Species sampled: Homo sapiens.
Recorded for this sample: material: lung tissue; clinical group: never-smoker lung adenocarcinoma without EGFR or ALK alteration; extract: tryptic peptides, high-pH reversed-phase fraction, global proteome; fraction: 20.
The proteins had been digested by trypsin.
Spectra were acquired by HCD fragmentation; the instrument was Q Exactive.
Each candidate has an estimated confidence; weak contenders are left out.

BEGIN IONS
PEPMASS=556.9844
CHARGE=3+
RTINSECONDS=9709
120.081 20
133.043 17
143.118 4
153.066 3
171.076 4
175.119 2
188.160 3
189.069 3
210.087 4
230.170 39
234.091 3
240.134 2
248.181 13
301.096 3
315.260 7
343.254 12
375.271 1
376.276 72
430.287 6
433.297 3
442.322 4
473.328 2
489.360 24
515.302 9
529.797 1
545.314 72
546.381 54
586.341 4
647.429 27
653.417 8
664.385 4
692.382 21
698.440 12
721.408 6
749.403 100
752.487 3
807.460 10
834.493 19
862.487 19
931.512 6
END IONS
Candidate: [+229.1629]-LSDFGLC[+57.0215]TGLK[+229.1629]
Match confidence: 99%
Close rivals: none close
Modified residues: a TMT 6/10/11-plex tag on the N-terminus, carbamidomethylation on C7 and a TMT 6/10/11-plex tag on K11 | Monoisotopic mass: 1667.9322 Da | Precursor error: -0.5 ppm | Intensity explained: 84% | Bonds covered: 10 of 10 | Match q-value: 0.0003 | Residues the ladder does not order: none
Assignments: 749.403 is b5, 376.276 is y1, 545.314 is b3, 546.381 is y3, 230.170 is cleaved tag, 647.429 is y4, 489.360 is y2, 692.382 is b4, 120.081 is Imm-F, 862.487 is b6, 834.493 is a6, 133.043 is Imm-C(cam), 343.254 is b1, 807.460 is y5, 315.260 is a1, 721.408 is a5, 430.287 is b2, 664.385 is a4